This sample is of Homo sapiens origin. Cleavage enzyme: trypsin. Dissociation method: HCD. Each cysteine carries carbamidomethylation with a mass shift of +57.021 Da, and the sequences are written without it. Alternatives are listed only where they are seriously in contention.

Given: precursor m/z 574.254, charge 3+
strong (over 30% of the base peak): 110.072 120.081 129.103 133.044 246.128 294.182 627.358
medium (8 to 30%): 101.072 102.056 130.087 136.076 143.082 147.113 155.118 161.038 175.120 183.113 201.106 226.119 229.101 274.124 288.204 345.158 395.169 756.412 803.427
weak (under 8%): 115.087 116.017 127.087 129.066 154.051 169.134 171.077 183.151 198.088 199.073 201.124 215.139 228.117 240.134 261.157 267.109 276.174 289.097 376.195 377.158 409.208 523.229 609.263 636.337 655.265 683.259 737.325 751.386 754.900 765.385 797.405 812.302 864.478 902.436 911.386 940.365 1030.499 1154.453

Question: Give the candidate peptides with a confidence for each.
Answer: CLAGCEGAHEQVDFK (0.99)

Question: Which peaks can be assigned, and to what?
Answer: 101.072 -> immonium Q | 102.056 -> immonium E | 110.072 -> immonium H | 120.081 -> immonium F | 129.066 -> int. AG | 129.103 -> y1-18 | 130.087 -> y1-17 | 133.044 -> a1 | 147.113 -> y1 | 246.128 -> a2 | 267.109 -> int. HE | 274.124 -> b2 | 276.174 -> y2-18 | 289.097 -> int. AGC | 294.182 -> y2 | 345.158 -> b3 | 377.158 -> int. HEQ-18 | 395.169 -> int. HEQ | 409.208 -> y3 | 636.337 -> y5 | 765.385 -> y6 | 902.436 -> y7 | 1030.499 -> y9